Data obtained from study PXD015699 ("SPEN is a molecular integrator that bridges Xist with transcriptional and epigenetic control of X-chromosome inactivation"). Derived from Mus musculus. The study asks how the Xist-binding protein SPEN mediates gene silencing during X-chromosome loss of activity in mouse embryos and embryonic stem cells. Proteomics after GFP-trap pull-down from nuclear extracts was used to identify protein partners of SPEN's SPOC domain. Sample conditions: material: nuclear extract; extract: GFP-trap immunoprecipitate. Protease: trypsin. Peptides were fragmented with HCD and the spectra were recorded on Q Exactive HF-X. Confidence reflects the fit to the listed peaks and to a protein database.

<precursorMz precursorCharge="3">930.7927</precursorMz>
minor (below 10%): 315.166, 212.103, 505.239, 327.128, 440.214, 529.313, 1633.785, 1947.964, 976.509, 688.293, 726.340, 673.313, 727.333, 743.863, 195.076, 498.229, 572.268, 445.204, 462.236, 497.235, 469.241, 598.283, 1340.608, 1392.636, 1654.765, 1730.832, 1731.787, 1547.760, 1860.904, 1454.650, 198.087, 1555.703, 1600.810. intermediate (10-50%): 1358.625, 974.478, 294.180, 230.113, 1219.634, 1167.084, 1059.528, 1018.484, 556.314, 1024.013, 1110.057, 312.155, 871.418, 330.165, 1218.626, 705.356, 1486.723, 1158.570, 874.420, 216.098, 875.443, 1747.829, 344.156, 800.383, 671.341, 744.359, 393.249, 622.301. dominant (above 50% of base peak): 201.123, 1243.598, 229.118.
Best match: DLTQNTAVSINFKDPQFAEDYVFK (prob. 99%)
PTMs: none
Precursor mass error: +0.5 ppm
Bond coverage: 20 of 23
Protein: 5'-3' exoribonuclease 2 (Xrn2, Q9DBR1)
Location: 744-767
Protein's organism: Mus musculus
Order not shown by the fragments: D1-L2, P15-Q16, F23-K24
Annotated peaks: 198.087: int(NT-18), 201.123: a_2, 212.103: int(TQ-18), 216.098: int(NT), 229.118: b_2, 230.113: int(TQ), 294.180: y_2, 312.155: b_3-18, 315.166: int(SIN), 330.165: b_3, 344.156: int(TQN), 393.249: y_3, 440.214: b_4-18, 445.204: int(TQNT), 462.236: int(SINF), 469.241: int(KDPQ), 505.239: int(NFKD), 556.314: y_4, 572.268: b_5, 622.301: y_10^2+, 671.341: y_5, 673.313: b_6, 688.293: int(PQFAED), 726.340: b_7-18, 727.333: b_7-17, 743.863: y_12^2+, 744.359: b_7, 800.383: y_6, 871.418: y_7, 874.420: y_14^2+, 974.478: y_16^2+, 1018.484: y_8, 1024.013: y_17^2+, 1059.528: y_18^2+, 1110.057: y_19^2+, 1158.570: y_20-17^2+, 1167.084: y_20^2+, 1243.598: y_10, 1340.608: y_11-18, 1358.625: y_11, 1486.723: y_12, 1547.760: b_14, 1633.785: y_13, 1747.829: y_14, 1860.904: y_15, 1947.964: y_16